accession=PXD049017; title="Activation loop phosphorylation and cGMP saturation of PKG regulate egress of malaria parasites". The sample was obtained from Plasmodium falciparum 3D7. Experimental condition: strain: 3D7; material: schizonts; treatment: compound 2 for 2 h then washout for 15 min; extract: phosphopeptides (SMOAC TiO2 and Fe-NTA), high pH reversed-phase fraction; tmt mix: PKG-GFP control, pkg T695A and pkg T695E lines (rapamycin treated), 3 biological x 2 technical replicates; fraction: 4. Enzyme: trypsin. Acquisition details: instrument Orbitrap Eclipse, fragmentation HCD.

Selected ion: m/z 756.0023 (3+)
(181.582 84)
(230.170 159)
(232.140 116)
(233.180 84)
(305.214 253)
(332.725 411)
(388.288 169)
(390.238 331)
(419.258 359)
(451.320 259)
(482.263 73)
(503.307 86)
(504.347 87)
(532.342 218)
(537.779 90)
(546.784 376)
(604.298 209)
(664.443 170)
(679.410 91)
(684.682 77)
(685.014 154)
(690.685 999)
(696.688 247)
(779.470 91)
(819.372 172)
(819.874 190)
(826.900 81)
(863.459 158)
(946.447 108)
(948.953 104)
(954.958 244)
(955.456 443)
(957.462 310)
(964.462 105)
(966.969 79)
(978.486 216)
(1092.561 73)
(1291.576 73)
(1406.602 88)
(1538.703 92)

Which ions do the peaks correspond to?
intact tag at 305.21, y3++ at 332.73, y4++ at 390.24, b1 at 419.26, y1 at 451.32, y6-H3PO4++ at 482.26, a2 at 504.35, b2 at 532.34, y7-H3PO4++ at 546.78, y8-H3PO4++ at 604.30, y3 at 664.44, b3 at 679.41, y4 at 779.47, b5-H3PO4 at 863.46, b6-H3PO4 at 978.49, y7-H3PO4 at 1092.56

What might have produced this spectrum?
(+304.21)-NLFS(+79.97)DDES(+79.97)DDGRK(+304.21) (99%)